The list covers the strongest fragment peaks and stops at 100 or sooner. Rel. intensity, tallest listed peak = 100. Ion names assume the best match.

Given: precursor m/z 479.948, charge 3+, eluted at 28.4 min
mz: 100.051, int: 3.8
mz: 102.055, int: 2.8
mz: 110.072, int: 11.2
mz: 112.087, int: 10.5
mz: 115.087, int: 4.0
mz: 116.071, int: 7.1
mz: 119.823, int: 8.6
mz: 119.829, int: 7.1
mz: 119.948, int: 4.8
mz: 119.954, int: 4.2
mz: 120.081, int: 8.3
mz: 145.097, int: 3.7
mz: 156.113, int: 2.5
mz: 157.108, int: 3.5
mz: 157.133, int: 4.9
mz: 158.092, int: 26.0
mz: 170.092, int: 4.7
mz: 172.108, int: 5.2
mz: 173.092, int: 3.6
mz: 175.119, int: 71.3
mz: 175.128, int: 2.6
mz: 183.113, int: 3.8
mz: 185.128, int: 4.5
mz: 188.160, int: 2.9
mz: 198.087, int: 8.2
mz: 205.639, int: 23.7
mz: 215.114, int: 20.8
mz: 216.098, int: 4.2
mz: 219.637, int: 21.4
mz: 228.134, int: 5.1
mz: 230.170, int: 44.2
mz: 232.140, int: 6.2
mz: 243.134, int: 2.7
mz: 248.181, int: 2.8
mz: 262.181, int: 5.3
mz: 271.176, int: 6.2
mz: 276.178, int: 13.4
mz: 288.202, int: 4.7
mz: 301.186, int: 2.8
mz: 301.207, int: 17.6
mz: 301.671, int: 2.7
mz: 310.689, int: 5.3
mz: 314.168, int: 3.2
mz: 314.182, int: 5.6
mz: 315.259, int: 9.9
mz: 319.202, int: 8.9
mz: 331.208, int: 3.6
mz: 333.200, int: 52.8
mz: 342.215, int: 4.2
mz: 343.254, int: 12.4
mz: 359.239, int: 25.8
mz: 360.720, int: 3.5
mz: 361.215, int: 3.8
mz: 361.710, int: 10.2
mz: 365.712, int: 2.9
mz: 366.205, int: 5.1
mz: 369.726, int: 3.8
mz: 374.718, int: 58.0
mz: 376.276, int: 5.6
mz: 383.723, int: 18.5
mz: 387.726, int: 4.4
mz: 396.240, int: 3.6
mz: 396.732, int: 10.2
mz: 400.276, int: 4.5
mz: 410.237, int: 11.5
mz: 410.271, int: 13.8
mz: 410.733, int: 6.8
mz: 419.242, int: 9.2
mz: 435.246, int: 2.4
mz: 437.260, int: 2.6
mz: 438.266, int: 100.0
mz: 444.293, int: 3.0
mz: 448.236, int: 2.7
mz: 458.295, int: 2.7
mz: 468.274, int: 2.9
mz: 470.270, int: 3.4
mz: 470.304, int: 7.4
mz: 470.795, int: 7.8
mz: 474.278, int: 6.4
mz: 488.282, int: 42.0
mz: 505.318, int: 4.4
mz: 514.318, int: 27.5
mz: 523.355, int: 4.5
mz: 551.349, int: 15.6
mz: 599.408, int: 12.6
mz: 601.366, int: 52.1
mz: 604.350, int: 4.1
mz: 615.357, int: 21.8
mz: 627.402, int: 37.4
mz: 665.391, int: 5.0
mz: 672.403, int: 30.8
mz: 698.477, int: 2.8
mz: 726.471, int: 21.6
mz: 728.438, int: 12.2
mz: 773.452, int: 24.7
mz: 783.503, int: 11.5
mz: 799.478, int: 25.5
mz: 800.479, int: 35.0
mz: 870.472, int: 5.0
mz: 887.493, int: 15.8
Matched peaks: [(175.119, "y1 +R"), (288.202, "y2 +L"), (359.239, "y3 +A"), (488.282, "y4 +E"), (601.366, "y5 +I"), (301.186, "y5²⁺"), (672.403, "y6 +A"), (773.452, "y7 +T"), (887.493, "y8 +N"), (301.207, "b1 +(tmt)-A"), (438.266, "b2 +H"), (219.637, "b2²⁺"), (551.349, "b3 +L"), (276.178, "b3²⁺"), (665.391, "b4 +N"), (333.200, "b4²⁺"), (383.723, "b5²⁺ +T"), (419.242, "b6²⁺ +A"), (157.108, "y1-H2O"), (158.092, "y1-NH3"), (271.176, "y2-NH3"), (342.215, "y3-NH3"), (470.270, "y4-H2O"), (870.472, "y8-NH3"), (435.246, "y8-H2O²⁺"), (374.718, "b5-H2O²⁺"), (410.237, "b6-H2O²⁺"), (410.733, "b6-NH3²⁺"), (410.271, "a2"), (523.355, "a3"), (474.278, "prec-NH3³⁺"), (145.097, "internal-TA-CO"), (157.133, "internal-AI-CO"), (173.092, "internal-TA"), (185.128, "internal-AI"), (198.087, "internal-NT-H2O"), (216.098, "internal-NT"), (228.134, "internal-LN"), (243.134, "internal-IE"), (102.055, "imm. E"), (110.072, "imm. H"), (112.087, "imm. R-NH3"), (230.170, "intact tag")]
Call: (tmt)-AHLNTAIEALR
P(correct): 0.90
Mods: a TMT 6/10/11-plex tag on the N-terminus; Chemical formula: C60[13C]4H109N18[15N]O18; Backbone bonds with an ion: 10 of 10; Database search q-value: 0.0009; Precursor neutral mass: 1436.822 Da; Residues whose order the peaks leave open: none

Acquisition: Species: Oceanidesulfovibrio marinus. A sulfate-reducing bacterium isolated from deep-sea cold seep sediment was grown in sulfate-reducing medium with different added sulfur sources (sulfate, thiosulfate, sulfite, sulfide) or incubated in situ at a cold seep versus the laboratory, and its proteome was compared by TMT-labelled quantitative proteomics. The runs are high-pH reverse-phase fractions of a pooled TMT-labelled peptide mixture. Conditions of this sample: run type: fraction series; strain: CS1; material: cells. Enzyme: trypsin. Setup: Q Exactive Plus, HCD.